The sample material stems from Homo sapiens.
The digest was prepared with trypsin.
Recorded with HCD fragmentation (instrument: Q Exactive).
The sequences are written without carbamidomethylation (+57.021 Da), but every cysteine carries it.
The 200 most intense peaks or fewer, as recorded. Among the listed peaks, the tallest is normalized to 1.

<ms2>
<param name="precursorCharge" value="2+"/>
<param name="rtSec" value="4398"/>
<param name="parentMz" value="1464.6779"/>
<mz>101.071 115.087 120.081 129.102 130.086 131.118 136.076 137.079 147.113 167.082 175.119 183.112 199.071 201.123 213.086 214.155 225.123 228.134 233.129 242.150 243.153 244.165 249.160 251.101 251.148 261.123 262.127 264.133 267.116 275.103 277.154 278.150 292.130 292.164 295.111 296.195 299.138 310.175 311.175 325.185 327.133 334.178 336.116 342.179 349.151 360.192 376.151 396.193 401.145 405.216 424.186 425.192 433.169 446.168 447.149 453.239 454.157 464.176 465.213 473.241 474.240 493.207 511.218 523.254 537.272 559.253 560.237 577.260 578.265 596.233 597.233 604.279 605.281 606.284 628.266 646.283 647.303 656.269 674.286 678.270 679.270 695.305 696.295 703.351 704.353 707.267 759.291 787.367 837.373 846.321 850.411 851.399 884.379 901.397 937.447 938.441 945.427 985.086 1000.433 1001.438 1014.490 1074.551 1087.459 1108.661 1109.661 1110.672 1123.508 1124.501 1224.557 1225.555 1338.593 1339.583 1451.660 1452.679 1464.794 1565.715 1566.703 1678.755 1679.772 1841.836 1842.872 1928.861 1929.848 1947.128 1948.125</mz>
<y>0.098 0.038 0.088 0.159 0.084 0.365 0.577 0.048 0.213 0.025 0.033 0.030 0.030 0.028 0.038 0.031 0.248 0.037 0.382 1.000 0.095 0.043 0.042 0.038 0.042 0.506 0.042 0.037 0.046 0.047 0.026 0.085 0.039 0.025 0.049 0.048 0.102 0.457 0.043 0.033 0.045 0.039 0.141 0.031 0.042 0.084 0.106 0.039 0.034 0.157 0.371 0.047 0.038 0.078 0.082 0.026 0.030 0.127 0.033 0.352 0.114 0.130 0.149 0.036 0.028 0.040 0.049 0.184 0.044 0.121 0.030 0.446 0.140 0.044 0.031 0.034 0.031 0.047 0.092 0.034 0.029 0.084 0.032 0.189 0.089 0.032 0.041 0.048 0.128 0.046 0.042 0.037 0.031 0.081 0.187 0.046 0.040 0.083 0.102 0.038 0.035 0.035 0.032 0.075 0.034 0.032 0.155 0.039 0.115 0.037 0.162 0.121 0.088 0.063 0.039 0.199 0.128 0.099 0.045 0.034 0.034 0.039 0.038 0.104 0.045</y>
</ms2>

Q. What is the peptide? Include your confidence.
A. LQYGDPYYSYLNLNTGESFVMYYK
Reliability: 0.99

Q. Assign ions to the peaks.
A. imm. Q 101.071, imm. F 120.081, y1-H2O 129.102, y1-NH3 130.086, imm. Y 136.076, imm. Y isotope 137.079, y1 147.113, internal DP 213.086, a2 214.155, b2-NH3 225.123, internal LN 228.134, internal PY-CO 233.129, b2 242.150, b2 isotope 243.153, internal YL-CO 249.160, internal YS 251.101, internal PY 261.123, internal PY isotope 262.127, internal QY-CO 264.133, internal MY-CO 267.116, internal YL 277.154, internal QY 292.130, y2-H2O 292.164, internal MY 295.111, internal YY-CO 299.138, y2 310.175, internal YY 327.133, internal SFV 334.178, internal YGD 336.116, internal NLN 342.179, internal QYG 349.151, internal DPY 376.151, b3 405.216, internal PYY 424.186, internal PYY isotope 425.192, internal YGDP 433.169, internal QYGD 464.176, internal SFVM 465.213, y3 473.241, y3 isotope 474.240, internal PYYS 511.218, b5-H2O 559.253, b5-NH3 560.237, b5 577.260, b5 isotope 578.265, y4 604.279, y4 isotope 605.281, y4 2nd isotope 606.284, y5 703.351, y5 isotope 704.353, internal PYYSYL 787.367, b7 837.373, y6 850.411, y7 937.447, b8 1000.433, b8 isotope 1001.438, b9 1087.459, y9 1123.508, y10 1224.557, y10 isotope 1225.555, y11 1338.593, y12 1451.660, y13 1565.715

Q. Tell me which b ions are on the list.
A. b2, b3, b5, b7, b8 and b9.

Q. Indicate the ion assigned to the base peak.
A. The peak at m/z 242.150 belongs to b2, i.e. the first 2 residues (LQ), charge 1+.

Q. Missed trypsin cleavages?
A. No missed cleavages.

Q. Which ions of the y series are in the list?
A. y1, y2, y3, y4, y5, y6, y7, y9, y10, y11, y12 and y13.